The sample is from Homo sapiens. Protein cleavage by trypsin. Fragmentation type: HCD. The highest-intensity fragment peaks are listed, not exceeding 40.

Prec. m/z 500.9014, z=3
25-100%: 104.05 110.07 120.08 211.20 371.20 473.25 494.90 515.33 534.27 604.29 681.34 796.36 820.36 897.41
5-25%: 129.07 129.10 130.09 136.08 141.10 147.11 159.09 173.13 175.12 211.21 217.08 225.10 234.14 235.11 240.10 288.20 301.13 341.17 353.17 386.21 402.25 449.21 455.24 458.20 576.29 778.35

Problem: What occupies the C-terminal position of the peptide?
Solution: K, that is, lysine.

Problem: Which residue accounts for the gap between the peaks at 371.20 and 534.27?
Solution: Subtraction gives 163.07, which matches the residue mass of tyrosine (Y) (163.06).

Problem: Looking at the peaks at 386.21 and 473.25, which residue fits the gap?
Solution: The gap equals 87.04 and corresponds to serine (S), which has a residue mass of 87.03.

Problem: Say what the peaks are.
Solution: 473.25 = b4; 604.29 = b5; 110.07 = immonium H; 796.36 = y6; 104.05 = immonium M; 120.08 = immonium F; 681.34 = y5; 897.41 = y7; 820.36 = b7; 494.90 = p-H2O 3+; 534.27 = y4; 371.20 = y3; 455.24 = b4-H2O; 129.10 = y1-H2O; 136.08 = immonium Y; 386.21 = b3; 576.29 = a5; 147.11 = y1; 234.14 = y2; 341.17 = y5 2+; 449.21 = y7 2+; 301.13 = int(YH); 225.10 = int(HS); 778.35 = y6-H2O; 353.17 = b6 2+; 130.09 = y1-NH3; 217.08 = int(TD)

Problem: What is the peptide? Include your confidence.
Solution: RQTSMTDFYHSK (confidence 99%)

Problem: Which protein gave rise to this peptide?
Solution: Cyclin-dependent kinase inhibitor 1 (CDKN1A, P38936), residues 143 to 154.